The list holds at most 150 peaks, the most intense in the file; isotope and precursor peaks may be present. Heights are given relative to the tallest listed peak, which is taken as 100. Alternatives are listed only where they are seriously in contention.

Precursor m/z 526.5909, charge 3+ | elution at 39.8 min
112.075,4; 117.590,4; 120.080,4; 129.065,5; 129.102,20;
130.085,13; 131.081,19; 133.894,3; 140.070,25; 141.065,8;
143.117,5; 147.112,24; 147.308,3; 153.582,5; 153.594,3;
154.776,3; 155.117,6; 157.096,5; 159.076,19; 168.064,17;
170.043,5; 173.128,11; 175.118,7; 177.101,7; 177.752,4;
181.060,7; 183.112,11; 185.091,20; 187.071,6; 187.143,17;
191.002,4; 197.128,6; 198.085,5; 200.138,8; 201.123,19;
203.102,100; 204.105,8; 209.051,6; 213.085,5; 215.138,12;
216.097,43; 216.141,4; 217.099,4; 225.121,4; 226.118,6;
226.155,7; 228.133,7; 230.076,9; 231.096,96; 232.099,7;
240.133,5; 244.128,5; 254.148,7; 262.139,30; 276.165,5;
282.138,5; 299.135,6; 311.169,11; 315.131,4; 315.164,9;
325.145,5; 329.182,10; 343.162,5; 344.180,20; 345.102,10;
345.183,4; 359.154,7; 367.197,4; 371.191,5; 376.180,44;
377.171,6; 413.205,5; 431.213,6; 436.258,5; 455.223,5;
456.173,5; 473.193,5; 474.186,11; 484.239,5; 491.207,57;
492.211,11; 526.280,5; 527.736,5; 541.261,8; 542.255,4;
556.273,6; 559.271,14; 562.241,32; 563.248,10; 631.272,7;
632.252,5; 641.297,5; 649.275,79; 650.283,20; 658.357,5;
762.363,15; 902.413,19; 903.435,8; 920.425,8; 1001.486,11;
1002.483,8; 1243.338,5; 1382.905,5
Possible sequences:
1. TEISQVGTISAN[+0.9840]NDK (confidence 90%)
2. TEISQVGTISANN[+0.9840]DK (confidence 10%)
The doubt is over which residue is modified.
Molecular formula: C64H108N18O28
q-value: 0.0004
Source protein: Chaperonin GroEL (groEL, A0A0K2G9S5)
Organism: Nitrospira moscoviensis
Stretches of unproven order: T1-E2, G7-T8
Labelled peaks (top candidate): 147.112 y_1, 262.139 y_2, 376.180 y_3, 491.207 y_4, 562.241 y_5, 649.275 y_6, 325.145 y_6²⁺, 762.363 y_7, 920.425 y_9, 231.096 b_2, 344.180 b_3, 431.213 b_4, 559.271 b_5, 129.102 y_1-H2O, 130.085 y_1-NH3, 244.128 y_2-H2O, 359.154 y_3-NH3, 473.193 y_4-H2O, 632.252 y_6-NH3, 902.413 y_9-H2O, 1001.486 y_10-H2O, 213.085 b_2-H2O, 413.205 b_4-H2O, 541.261 b_5-H2O, 203.102 a_2, 131.081 internal GT-CO, 141.065 internal GT-H2O, 157.096 internal VG, 159.076 internal GT, 173.128 internal IS-CO, 183.112 internal IS-H2O, 187.071 internal AN[+0.9840], 187.143 internal TI-CO, 197.128 internal TI-H2O, 198.085 internal SQ-H2O, 200.138 internal QV-CO, 201.123 internal IS, 215.138 internal TI, 216.097 internal SQ, 228.133 internal QV, 230.076 internal N[+0.9840]N, 311.169 internal ISQ-H2O, 315.164 internal SQV, 329.182 internal ISQ, 345.102 internal N[+0.9840]ND, 204.105 a_2 isotope, 216.141 internal TI isotope, 217.099 internal SQ isotope, 232.099 b_2 isotope, 345.183 b_3 isotope, 492.211 y_4 isotope, 563.248 y_5 isotope, 650.283 y_6 isotope, 1002.483 y_10-H2O isotope

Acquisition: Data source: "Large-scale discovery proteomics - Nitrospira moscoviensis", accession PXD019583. The sample under study is from Nitrospira moscoviensis. Conditions of this sample: run type: fraction series; strain: M-1; genome: NZ_CP011801.1; material: cells; medium: NOB mineral salts medium with nitrite; setting: membrane bioreactor, steady state; extract: soluble protein fraction, high pH reversed-phase fractionated; fraction: high pH fraction 2. Protein digestion was performed with trypsin. Spectra were acquired on Q Exactive.